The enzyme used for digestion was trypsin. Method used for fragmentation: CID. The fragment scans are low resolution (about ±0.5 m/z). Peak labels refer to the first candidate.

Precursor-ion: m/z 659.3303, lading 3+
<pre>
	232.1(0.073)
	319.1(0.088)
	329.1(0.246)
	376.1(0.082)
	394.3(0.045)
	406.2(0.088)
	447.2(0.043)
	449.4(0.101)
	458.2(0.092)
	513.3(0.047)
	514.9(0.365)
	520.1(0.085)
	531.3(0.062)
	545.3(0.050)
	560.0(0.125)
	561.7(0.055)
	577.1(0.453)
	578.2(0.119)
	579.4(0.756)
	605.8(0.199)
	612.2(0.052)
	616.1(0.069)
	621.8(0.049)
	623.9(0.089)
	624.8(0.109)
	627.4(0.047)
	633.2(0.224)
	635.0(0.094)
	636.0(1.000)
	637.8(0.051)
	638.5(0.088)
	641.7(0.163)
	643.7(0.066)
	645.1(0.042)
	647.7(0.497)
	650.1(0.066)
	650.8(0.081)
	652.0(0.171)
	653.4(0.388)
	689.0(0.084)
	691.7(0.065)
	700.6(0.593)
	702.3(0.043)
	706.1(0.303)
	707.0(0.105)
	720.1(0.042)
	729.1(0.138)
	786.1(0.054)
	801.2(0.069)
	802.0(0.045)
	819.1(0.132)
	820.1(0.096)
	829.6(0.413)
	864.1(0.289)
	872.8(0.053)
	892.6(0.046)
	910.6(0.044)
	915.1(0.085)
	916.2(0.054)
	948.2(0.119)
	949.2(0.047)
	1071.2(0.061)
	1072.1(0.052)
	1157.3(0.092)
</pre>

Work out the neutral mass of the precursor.
1974.969 Da, where the mass equals 3 times (m/z − 1.00728).

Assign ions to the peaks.
y2 232.1; y3 319.1; y4 406.2; y5 520.1; y6 577.1; y7 706.1; y8 819.1; y9 948.2; y10²⁺ 531.3; y12²⁺ 638.5; b1 329.1; b6 915.1; b6²⁺ 458.2; b8 1157.3; b8²⁺ 579.4; b9²⁺ 636.0; b10²⁺ 700.6; b11²⁺ 729.1; b13²⁺ 829.6; b14²⁺ 872.8; y6-NH3 560.0; y7-NH3 689.0; parent-H2O³⁺ 653.4; y6 M+1 578.2; y7 M+1 707.0; b6 M+1 916.2; y9 M+1 949.2

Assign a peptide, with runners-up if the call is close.
[TMT6plex]-VPC[Carbamidomethyl]NSQLEIEGNSSGR (confident)

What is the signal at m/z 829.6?
That peak, m/z 829.6, is b13²⁺: the first 13 residues (VPCNSQLEIEGNS), charge 2+.

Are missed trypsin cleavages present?
Zero.

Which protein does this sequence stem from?
SWI/SNF related BAF chromatin remodeling complex subunit ATPase 2 (Smarca2, H3BLH0), residues 1417 to 1432.

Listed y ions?
y2, y3, y4, y5, y6, y7, y8, y9, y10 and y12.